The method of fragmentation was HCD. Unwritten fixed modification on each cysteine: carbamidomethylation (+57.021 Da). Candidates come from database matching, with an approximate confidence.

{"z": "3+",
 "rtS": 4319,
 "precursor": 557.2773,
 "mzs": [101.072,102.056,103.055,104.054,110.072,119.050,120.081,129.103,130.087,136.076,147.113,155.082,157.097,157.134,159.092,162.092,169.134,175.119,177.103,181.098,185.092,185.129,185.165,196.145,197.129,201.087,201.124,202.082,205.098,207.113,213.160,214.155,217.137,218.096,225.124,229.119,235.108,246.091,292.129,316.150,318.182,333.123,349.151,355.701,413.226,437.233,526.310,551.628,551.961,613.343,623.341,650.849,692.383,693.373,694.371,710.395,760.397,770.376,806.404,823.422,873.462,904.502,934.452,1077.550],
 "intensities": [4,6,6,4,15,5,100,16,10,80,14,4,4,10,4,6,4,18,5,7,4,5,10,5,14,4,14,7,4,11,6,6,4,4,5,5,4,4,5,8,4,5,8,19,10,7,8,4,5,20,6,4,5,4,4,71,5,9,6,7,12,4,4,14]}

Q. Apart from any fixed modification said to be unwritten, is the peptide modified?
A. None to report.

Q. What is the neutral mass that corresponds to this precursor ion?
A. The m/z less the proton mass (1.00728), all multiplied by 3, is 1668.810 Da.

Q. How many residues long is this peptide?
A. Length: 14 residues.

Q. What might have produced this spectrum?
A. FSNMLGFYPSITHR, 0.99

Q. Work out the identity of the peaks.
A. {"175.119": "y1", "413.226": "y3", "526.310": "y4", "613.343": "y5", "710.395": "y6", "355.701": "y6++", "873.462": "y7", "437.233": "y7++", "1077.550": "y9", "235.108": "b2", "349.151": "b3", "692.383": "y6-H2O", "693.373": "y6-NH3", "157.097": "internal-PS-CO", "177.103": "internal-GF-CO", "185.092": "internal-PS", "201.124": "internal-SI", "202.082": "internal-SN", "205.098": "internal-GF", "218.096": "internal-NM-CO", "246.091": "internal-NM", "318.182": "internal-LGF", "333.123": "internal-SNM", "104.054": "immonium M", "110.072": "immonium H", "120.081": "immonium F", "136.076": "immonium Y"}